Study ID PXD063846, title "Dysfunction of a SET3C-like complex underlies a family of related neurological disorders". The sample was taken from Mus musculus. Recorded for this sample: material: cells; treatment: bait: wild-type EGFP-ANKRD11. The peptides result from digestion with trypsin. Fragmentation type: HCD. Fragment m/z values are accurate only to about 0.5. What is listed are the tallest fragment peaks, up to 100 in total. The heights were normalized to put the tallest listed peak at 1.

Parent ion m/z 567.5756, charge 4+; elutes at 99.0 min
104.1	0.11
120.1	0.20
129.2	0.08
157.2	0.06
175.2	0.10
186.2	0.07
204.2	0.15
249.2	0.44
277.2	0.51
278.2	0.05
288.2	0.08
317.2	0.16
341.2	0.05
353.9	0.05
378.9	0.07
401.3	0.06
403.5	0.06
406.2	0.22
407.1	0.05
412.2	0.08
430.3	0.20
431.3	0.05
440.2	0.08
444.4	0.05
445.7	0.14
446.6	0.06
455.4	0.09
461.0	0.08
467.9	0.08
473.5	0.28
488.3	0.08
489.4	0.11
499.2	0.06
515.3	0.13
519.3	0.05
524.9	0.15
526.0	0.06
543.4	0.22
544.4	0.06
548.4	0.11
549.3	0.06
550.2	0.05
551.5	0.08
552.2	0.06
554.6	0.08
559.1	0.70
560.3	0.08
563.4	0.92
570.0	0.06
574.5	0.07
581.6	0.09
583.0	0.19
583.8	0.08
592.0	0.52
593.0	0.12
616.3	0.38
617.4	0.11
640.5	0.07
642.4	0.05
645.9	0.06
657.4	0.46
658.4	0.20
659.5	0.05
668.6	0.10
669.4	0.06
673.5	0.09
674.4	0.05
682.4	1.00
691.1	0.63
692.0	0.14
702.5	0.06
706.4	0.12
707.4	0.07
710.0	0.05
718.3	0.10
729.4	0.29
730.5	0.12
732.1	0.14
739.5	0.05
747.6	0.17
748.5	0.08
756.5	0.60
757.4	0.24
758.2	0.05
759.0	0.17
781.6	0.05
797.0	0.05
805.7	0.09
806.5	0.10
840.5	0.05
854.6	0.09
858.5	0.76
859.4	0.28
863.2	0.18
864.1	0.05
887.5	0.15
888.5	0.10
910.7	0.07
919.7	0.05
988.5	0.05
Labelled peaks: parent-H2O(4+) (563.4), b(13)(2+) (691.1), y(7) (756.5), b(11)(2+) (592.0), y(6) (657.4), y(7) M+1 (757.4), b(7)(2+) (406.2), y(5) (543.4), y(6) M+1 (658.4), y(4) (430.3), b(11)-H2O(2+) (583.0), b(16)(2+) (863.2), b(14)-H2O(2+) (747.6), y(3) (317.2), y(8) (887.5), y(2) (204.2), immonium M (104.1), b(10)(2+) (548.4), y(8) M+1 (888.5), y(2)-H2O (186.2), y(5) M+1 (544.4), y(7)-NH3 (739.5), b(17)(2+) (919.7), y(4) M+1 (431.3)
Peptide call: K[Carbamidomethyl]GETPLKVANSPTMVNLLLGK
Certainty: weak
Could also be: [Carbamidomethyl]-KGETPLKVANSPTMVNLLLGK (very weak); KGE[Carbamidomethyl]TPLKVANSPTMVNLLLGK (very weak)
The doubt is over which residue is modified.
Measured neutral mass: 2266.273 Da